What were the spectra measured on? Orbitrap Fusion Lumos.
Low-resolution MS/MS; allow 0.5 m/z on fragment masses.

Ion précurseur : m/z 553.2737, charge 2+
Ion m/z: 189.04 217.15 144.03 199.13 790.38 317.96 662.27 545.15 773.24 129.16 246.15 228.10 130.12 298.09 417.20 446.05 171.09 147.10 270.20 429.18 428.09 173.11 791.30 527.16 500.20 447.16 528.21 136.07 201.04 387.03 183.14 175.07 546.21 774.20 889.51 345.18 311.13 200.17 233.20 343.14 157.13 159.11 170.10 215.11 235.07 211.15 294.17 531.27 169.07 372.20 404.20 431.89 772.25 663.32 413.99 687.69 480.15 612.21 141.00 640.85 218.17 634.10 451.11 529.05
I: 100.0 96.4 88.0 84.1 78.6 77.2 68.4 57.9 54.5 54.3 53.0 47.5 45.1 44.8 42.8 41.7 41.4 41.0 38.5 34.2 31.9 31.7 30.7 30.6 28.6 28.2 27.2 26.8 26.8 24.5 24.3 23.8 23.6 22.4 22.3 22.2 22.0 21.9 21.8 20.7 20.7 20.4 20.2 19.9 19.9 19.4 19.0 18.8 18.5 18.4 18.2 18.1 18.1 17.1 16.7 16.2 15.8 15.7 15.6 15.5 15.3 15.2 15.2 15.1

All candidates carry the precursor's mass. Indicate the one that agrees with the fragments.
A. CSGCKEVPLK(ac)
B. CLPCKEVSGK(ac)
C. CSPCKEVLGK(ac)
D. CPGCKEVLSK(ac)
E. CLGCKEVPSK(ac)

Answer: B, CLPCKEVSGK(ac). Per candidate, the matched b and y ions number 1 for A, 10 for B, 3 for C, 2 for D and 6 for E.

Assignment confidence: very strong
What each peak is: 246.15: y2, 345.18: y6++, 889.51: y8, 217.15: b2, 417.20: b4, 545.15: b5, 773.24: b7, 171.09: y1-H2O, 228.10: y2-H2O, 199.13: b2-H2O, 189.04: y1 or a2, 546.21: b5 isotope, 774.20: b7 isotope